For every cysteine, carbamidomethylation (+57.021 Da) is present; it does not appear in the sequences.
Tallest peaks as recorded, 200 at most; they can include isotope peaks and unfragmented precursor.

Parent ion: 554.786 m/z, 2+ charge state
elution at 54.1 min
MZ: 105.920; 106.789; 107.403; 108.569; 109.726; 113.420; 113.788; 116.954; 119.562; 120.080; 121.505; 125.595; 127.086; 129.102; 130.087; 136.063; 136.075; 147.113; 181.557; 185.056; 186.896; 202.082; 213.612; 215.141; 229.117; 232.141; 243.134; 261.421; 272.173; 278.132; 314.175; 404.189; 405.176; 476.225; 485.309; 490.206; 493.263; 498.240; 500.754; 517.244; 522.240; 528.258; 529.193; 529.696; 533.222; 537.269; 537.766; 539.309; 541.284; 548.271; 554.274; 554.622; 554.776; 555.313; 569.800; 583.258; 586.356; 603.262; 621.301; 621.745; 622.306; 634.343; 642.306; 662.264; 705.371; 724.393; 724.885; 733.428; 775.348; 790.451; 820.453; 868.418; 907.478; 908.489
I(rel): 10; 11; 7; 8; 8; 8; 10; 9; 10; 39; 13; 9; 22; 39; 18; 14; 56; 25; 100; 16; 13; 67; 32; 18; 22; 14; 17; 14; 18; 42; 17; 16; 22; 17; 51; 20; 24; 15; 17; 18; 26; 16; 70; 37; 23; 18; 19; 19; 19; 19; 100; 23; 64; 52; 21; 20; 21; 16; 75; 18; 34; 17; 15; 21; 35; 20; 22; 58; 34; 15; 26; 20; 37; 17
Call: SNSSFTPLQK (prob. 0.99)
PTMs: none
Elemental formula: C48H77N13O17
Intensity explained: 21%
Bonds covered: 6 of 9
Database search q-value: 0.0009
Protein match: U3 small nucleolar RNA-associated protein 25 homolog (Utp25, Q8BTT6)
Observed mass: 1107.557 Da
Assignments: 120.080: imm F | 129.102: y1-H2O | 130.087: y1-NH3 | 147.113: y1 | 185.056: b2-NH3 | 202.082: b2 | 485.309: y4 | 586.356: y5 | 733.428: y6 | 820.453: y7 | 907.478: y8 | 908.489: y8 isotope

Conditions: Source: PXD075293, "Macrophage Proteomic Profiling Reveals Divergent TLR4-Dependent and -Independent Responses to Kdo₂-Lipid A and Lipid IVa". Source species: Mus musculus. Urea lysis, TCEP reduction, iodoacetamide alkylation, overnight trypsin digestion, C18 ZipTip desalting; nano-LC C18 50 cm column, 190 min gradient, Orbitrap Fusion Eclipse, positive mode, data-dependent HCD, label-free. Sample conditions: strain: immortalized bone-marrow-derived macrophages (iBMDM); material: cells; genotype: wild type; treatment: Pam3CSK4 priming then transfected Kdo2-lipid A (double stimulation); time: 6 h priming then 24 h transfection. Digestion protease: trypsin. Fragmentation was done with HCD.